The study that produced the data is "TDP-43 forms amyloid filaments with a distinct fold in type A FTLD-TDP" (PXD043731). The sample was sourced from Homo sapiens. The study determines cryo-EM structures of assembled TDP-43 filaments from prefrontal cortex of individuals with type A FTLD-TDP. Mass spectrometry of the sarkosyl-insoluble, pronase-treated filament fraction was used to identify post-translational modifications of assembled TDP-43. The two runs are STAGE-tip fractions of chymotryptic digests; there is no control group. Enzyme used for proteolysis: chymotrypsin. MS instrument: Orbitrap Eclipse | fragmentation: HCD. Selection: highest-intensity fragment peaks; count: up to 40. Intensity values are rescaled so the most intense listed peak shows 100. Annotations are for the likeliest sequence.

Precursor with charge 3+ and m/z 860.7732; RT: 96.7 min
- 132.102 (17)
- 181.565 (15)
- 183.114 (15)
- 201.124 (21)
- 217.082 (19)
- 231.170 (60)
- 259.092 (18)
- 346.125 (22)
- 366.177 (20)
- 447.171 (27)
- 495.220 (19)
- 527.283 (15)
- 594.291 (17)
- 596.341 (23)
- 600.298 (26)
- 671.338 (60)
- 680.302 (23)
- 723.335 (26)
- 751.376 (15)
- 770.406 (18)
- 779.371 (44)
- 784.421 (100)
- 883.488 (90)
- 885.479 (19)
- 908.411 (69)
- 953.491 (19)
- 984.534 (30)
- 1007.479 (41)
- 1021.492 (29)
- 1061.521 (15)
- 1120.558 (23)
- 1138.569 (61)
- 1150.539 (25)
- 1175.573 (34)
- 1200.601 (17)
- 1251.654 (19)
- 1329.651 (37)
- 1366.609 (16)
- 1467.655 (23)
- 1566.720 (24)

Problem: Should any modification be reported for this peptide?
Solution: No, none.

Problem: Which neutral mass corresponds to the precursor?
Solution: 2579.298 Da, from (m/z − 1.00728) × 3.

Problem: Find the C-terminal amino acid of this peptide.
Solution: Leucine or isoleucine (L/I)

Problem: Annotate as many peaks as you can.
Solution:
mz,ion
132.10,y1 +L
231.17,y2 +V
596.34,y5 +HVE
953.49,y8 +DLE
1138.57,y10 +GQ
1251.65,y11 +L
600.30,b5
671.34,b6 +A
784.42,b7 +I
883.49,b8 +V
984.53,b9 +T
1200.60,b11 +SE
1329.65,b12 +E
1061.52,b19^2+
1175.57,b21^2+ +VE
1120.56,y10-H2O
527.28,b10-H2O^2+
183.11,internal-VT-H2O
201.12,internal-VT
217.08,internal-SE
259.09,internal-EE
346.13,internal-SEE
366.18,internal-EHV
447.17,internal-TSEE
495.22,internal-DLEH

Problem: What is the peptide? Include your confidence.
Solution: INDKEAIVTSEELGQDLEHVEVL
Match confidence: secure
Alternatives: none found

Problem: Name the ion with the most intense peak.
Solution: m/z 784.421 is b7: the first 7 residues (INDKEAI), charge 1+.

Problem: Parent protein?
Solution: Spectrin alpha chain, non-erythrocytic 1 (SPTAN1, Q13813), residues 165 to 187.